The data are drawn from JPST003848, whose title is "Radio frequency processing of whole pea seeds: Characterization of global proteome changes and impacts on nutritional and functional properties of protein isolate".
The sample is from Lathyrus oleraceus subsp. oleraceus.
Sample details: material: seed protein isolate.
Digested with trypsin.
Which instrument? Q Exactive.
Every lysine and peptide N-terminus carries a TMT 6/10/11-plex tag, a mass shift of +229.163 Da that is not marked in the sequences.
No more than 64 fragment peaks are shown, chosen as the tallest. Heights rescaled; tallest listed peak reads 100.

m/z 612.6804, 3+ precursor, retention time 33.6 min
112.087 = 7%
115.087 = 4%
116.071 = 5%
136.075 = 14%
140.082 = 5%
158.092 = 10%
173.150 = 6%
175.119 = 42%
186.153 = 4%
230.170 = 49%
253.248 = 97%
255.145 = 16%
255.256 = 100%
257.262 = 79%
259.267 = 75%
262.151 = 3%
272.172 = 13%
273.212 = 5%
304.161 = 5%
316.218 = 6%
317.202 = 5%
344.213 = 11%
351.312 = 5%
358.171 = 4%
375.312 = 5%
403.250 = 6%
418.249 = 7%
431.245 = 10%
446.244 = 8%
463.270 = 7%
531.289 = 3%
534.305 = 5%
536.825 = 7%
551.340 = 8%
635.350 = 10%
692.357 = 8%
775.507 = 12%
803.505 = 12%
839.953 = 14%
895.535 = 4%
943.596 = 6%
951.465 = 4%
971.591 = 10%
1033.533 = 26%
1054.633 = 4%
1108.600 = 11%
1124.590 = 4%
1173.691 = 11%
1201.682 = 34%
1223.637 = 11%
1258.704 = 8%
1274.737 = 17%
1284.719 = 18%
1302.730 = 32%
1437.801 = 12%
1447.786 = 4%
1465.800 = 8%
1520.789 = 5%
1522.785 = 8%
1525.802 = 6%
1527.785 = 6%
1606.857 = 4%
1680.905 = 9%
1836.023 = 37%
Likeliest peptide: SEKPATETYVPR - 99%
PTMs: only the fixed ones
Formula: C76[13C]8H136N18[15N]2O25
Calculated mass: 1835.0195 Da
Precursor mass error: -0.0 ppm
Matched intensity: 44%
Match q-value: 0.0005
Neutral mass: 1835.019 Da
Stretches of unproven order: P4-A5
Labelled peaks: 230.170 -> whole tag | 175.119 -> y1+ | 1836.023 -> precursor+ | 1201.682 -> b7+ | 1302.730 -> b8+ | 1033.533 -> y9+ | 1284.719 -> b8-H2O+ | 1274.737 -> a8+ | 255.145 -> y2-NH3+ | 136.075 -> Imm-Y | 272.172 -> y2+ | 1437.801 -> a9+ | 803.505 -> b3+ | 775.507 -> a3+ | 1173.691 -> a7+ | 635.350 -> y5+ | 158.092 -> y1-NH3+ | 971.591 -> b5+ | 446.244 -> b2+ | 1465.800 -> b9+ | 112.087 -> Imm-R-NH3 | 536.825 -> b6++ | 418.249 -> a2+ | 943.596 -> a5+ | 317.202 -> b1+ | 534.305 -> y4+ | 1447.786 -> b9-H2O+ | 1054.633 -> b6-H2O+